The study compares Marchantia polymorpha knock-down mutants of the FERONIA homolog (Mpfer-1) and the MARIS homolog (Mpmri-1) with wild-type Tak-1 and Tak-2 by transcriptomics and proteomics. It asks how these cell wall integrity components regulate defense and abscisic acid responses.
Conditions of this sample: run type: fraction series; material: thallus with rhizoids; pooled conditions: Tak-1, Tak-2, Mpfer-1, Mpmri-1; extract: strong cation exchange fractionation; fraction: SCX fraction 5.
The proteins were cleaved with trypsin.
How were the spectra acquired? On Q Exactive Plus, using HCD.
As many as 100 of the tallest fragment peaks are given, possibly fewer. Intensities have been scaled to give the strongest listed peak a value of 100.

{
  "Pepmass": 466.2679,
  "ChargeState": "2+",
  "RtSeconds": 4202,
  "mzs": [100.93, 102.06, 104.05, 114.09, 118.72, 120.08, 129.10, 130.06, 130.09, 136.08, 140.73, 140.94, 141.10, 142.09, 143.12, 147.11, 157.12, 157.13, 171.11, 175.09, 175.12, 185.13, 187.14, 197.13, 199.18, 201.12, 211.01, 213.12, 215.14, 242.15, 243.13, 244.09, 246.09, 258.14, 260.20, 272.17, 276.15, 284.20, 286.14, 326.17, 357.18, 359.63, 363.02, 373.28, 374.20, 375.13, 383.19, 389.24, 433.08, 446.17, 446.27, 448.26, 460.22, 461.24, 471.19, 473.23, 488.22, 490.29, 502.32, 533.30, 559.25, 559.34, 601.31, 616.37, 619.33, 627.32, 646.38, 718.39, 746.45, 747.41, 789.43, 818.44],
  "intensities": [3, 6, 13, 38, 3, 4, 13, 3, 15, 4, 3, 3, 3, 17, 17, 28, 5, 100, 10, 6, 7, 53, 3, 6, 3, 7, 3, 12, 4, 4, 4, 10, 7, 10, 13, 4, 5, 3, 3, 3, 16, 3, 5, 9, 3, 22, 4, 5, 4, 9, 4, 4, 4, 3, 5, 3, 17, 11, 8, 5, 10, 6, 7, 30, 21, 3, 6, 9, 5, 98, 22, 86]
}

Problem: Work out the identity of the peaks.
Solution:
147.11 → y1 +K
260.20 → y2 +L
373.28 → y3 +L
502.32 → y4 +E
616.37 → y5 +N
747.41 → y6 +M
374.20 → y6++
818.44 → y7 +A
185.13 → b2 +LA
559.25 → b5 +MNE
129.10 → y1-H2O
130.09 → y1-NH3
157.13 → a2
215.14 → internal EL-CO
243.13 → internal EL
244.09 → internal NE
246.09 → internal MN
357.18 → internal NEL
375.13 → internal MNE
446.17 → internal AMNE
488.22 → internal MNEL
102.06 → Imm-E
104.05 → Imm-M

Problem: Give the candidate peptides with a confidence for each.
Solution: LAMNELLK
Match confidence: 99%

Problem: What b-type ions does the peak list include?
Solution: b2 and b5.